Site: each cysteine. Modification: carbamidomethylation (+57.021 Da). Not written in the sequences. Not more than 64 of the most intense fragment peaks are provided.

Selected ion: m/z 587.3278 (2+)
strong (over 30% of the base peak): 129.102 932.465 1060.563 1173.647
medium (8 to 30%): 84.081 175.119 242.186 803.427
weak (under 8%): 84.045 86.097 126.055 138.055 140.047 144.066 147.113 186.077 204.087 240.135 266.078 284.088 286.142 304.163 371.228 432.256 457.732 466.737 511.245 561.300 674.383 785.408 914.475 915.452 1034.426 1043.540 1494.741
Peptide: IKEELEKER, probability 0.99
PTMs: none
Formula: C50H88N14O18
Precursor mass error: +0.8 ppm
Cleavages seen: 8 of 8
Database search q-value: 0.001
Source protein: FERM domain-containing protein (NEMVEDRAFT_v1g247943, A7SXF9)
Residues: 366-374
Taxon: Nematostella vectensis
Measured neutral mass: 1172.641 Da
Order not fixed by the main ion series: none
Marked peaks:
E-H2O immonium 84.045
K-NH3 immonium 84.081
L/I immonium 86.097
y1 175.119
b2 242.186
y2 304.163
b3 371.228
y3 432.256
y7-H2O++ 457.732
y7++ 466.737
y4 561.300
y5 674.383
y6-H2O 785.408
y6 803.427
y7 932.465
y8-NH3 1043.540
y8 1060.563
prec 1173.647

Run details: In terms of species, the sample is from Nematostella vectensis. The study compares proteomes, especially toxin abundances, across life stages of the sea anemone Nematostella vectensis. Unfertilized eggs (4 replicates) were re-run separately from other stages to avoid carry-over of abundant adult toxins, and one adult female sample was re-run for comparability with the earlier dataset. The digesting enzyme was trypsin. What were the spectra measured on? Q Exactive. Multiply charged fragments may be listed at their singly charged m/z, since the data were charge-deconvoluted.